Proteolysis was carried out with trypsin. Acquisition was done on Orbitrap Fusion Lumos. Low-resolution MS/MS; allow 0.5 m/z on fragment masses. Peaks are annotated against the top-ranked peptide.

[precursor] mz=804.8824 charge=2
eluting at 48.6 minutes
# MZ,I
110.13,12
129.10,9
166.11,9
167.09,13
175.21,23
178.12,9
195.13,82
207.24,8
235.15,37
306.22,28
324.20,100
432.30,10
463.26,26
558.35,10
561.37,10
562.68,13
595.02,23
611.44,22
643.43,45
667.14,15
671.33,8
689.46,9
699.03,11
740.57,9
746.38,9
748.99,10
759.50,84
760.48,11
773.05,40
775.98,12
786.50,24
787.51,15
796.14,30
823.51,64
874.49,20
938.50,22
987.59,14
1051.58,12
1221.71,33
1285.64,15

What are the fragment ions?
b3 324.20, b2 195.13, y6 823.51, y10++ 643.43, parent-H2O++ 796.14, b3-H2O 306.22, b7 786.50, y9++ 595.02, y1 175.21, y7 938.50, b7 M+1 787.51, y10 1285.64, a2 167.09, y8 1051.58, imm(H) 110.13, y11-H2O++ 699.03, b5 558.35, y4-H2O 561.37, b2-NH3 178.12, b6 671.33

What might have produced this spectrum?
GHEPHIDPM(ox)LQYR 0.99

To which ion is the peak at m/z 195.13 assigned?
That peak, m/z 195.13, is b2: the first 2 residues (GH), charge 1+.

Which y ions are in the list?
y1, y6, y7, y8, y9 and y10.

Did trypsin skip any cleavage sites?
The peptide contains none.